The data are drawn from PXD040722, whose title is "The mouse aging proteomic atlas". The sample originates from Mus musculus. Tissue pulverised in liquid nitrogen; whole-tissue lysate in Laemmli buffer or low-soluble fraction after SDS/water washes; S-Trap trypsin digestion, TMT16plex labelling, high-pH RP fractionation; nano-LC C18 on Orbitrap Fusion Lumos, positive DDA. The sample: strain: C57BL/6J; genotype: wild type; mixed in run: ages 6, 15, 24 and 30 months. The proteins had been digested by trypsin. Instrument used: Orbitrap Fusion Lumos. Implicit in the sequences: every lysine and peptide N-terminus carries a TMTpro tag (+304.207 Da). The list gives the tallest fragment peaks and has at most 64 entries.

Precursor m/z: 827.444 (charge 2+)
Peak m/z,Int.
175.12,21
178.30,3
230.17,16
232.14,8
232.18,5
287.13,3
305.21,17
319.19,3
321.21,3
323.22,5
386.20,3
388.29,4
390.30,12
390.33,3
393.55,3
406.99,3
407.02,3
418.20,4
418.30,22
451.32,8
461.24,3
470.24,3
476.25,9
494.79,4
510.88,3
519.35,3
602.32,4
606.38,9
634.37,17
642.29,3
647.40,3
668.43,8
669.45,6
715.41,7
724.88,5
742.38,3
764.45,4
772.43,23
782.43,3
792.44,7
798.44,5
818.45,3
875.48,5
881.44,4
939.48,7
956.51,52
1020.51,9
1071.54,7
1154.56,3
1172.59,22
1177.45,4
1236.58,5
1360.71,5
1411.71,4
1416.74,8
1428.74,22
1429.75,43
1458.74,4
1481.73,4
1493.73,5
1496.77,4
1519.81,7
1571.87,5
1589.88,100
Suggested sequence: ITDGTM(ox)LQAVER - 99%
Formula: C63[13C]7H121N17[15N]2O24S | Monoisotopic mass: 1652.8728 Da | Backbone bonds with an ion: 7 of 11 | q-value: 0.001 | Organism: Mus musculus
Peaks accounted for: y1 +R 175.12; y5 602.32; y6 +L 715.41; y9 +GTM(ox) 1020.51; y11 +TD 1236.58; b1 +I 418.30; b2 +T 519.35; b3 +D 634.37; b5 +GT 792.44; b6 +M(ox) 939.48; y2-NH3 287.13; y3-NH3 386.20; y7-CH4SO 798.44; y9-CH4SO 956.51; y10-CH4SO 1071.54; y11-CH4SO 1172.59; b6-CH4SO 875.48; a1 390.30; a3 606.38; a5 764.45; cleaved tag 305.21